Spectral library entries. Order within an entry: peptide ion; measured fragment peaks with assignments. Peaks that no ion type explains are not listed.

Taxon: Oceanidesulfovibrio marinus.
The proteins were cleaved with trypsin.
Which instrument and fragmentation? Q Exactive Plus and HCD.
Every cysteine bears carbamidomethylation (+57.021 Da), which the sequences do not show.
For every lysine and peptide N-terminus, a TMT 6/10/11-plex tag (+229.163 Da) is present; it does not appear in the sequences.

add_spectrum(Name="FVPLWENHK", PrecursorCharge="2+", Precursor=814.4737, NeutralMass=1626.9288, data=[(110.07,5,"imm(H)"),(120.08,6,"imm(F)"),(230.17,73,"tag ion"),(349.24,15,"a1"),(376.28,37,"y1"),(377.24,82,"b1"),(448.31,25,"a2"),(476.31,100,"b2"),(513.33,19,"y2"),(576.82,17,"y7^2"),(626.36,5,"y8^2"),(627.38,17,"y3"),(686.45,6,"b4"),(756.42,10,"y4"),(872.53,5,"b5"),(942.50,9,"y5"),(1001.57,6,"b6"),(1115.61,5,"b7"),(1135.61,6,"y7-17"),(1152.64,66,"y7"),(1251.71,11,"y8")])
Estimated confidence: very strong

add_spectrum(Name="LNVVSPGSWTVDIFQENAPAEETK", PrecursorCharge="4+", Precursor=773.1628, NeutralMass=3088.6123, data=[(120.08,24,"imm(F)"),(141.10,15,"internal AP-28"),(159.09,48,"imm(W)"),(169.10,26,"internal AP"),(201.12,9,"internal TV"),(230.17,13,"tag ion"),(242.11,13,"internal SPG"),(258.11,9,"internal QE"),(276.13,19,"internal FQ"),(298.14,18,"internal PAE"),(316.15,9,"internal TVD"),(376.28,47,"y1"),(427.18,8,"internal PAEE"),(443.25,15,"y6-18^2"),(452.25,67,"y6^2"),(457.30,10,"b2"),(477.32,48,"y2"),(556.36,36,"b3"),(606.37,34,"y3"),(655.43,61,"b4"),(717.40,8,"y4-18"),(724.46,12,"b5-18"),(735.41,30,"y4"),(742.47,91,"b5"),(806.45,16,"y5"),(885.49,9,"y6-18"),(896.54,8,"b7"),(903.50,100,"y6"),(965.56,11,"b8-18"),(974.54,10,"y7"),(983.57,21,"b8"),(1088.58,8,"y8")])
Estimated confidence: very strong